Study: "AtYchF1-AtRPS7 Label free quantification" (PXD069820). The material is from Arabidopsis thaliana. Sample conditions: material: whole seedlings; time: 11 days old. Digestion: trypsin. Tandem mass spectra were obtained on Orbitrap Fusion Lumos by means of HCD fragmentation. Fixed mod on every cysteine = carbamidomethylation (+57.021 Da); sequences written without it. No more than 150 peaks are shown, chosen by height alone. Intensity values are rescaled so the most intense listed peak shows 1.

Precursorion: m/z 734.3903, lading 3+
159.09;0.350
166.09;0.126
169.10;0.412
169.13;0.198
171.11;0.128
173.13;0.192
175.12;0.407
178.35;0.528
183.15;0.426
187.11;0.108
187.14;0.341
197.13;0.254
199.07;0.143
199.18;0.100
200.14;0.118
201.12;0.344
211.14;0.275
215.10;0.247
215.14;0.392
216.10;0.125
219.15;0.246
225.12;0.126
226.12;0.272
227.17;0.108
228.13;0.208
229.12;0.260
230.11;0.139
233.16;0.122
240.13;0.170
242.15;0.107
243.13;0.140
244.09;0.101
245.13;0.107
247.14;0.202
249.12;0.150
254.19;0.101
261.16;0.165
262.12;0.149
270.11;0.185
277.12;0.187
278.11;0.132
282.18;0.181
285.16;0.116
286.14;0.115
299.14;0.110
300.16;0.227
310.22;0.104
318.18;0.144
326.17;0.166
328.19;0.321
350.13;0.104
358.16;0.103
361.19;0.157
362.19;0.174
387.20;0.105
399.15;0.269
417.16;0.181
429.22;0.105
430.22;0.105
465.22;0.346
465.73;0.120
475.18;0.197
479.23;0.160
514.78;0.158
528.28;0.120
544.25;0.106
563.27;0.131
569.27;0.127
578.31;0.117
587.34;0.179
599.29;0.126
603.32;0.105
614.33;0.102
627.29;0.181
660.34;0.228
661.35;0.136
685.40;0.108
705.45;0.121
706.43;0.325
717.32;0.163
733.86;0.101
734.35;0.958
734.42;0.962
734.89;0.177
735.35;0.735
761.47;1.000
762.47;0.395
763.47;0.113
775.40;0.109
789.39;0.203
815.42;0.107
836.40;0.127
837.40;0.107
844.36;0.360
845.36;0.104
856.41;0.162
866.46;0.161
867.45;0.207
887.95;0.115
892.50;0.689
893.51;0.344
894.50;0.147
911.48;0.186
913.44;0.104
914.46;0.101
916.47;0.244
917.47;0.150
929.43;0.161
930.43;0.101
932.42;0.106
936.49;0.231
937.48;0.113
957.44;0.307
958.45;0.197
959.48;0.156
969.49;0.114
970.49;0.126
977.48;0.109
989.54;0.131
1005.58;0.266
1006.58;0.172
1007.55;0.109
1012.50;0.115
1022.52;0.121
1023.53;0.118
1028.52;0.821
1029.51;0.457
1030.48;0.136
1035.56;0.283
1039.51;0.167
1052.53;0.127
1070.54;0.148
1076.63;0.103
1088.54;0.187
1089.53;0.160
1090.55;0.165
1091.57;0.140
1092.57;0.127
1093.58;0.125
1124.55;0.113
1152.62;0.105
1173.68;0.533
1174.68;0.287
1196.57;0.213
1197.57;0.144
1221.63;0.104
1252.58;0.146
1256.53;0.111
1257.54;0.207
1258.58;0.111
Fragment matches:
b2-H2O	169.10
y1	175.12
b2	187.11
b3-H2O	226.12
int APA	240.13
int GGF	262.12
int IAP	282.18
b6-H2O^2+	299.14
int GGFV	361.19
b9^2+	479.23
b5	544.25
b11^2+	563.27
y11^2+	587.34
y7	761.47
y7 M+1	762.47
y7 M+2	763.47
b8	844.36
y8	892.50
y8 M+1	893.51
y8 M+2	894.50
b9	957.44
b9 M+1	958.45
y9	1005.58
y9 M+1	1006.58
y10	1076.63
y11	1173.68
y11 M+1	1174.68
b12	1196.57
b12 M+1	1197.57
Candidate sequences: {"VSGYHADNIAPAIMGGFVLIR": 0.90}
Elemental formula: C100H157N27O27S; Intensity explained: 25%; Backbone bonds with an ion: 10 of 20; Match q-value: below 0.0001